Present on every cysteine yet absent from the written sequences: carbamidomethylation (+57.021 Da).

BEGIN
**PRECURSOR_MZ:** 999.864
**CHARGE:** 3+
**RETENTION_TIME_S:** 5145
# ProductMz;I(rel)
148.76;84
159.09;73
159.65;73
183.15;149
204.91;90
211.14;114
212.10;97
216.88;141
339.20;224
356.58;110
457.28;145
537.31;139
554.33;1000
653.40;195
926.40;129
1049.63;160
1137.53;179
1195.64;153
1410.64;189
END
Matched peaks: y4 457.28, y5 554.33, y6 653.40, y9 1049.63, b13 1410.64, y5-NH3 537.31, int PI-CO 183.15, int PI 211.14, int PIQ 339.20, imm(W) 159.09
Candidate sequences:
1. ADEFPHVEVIGTDISPIQPIWVPPNVK [possible, 60%]
2. something unlisted [possible, 40%]

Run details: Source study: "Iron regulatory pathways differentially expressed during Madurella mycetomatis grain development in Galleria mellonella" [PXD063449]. Sample species: Madurella mycetomatis. Mycelia grown 7 days in iron-deplete medium, ground in liquid nitrogen, SDS lysis, FASP tryptic digest; 250 ng peptides on Dionex RSLCnano with Q Exactive, 2 h 13 min gradient, Top15 DDA; Proteome Discoverer search. Sample conditions: strain: MM55; material: mycelia; treatment: iron limitation; time: 7 days; medium: iron-deplete yeast nitrogen base with glucose and glutamine, pH 6.5; extract: SDS lysate, FASP tryptic digest. The protease here was trypsin. Mass spectrometer: Q Exactive. Fragmentation method: HCD.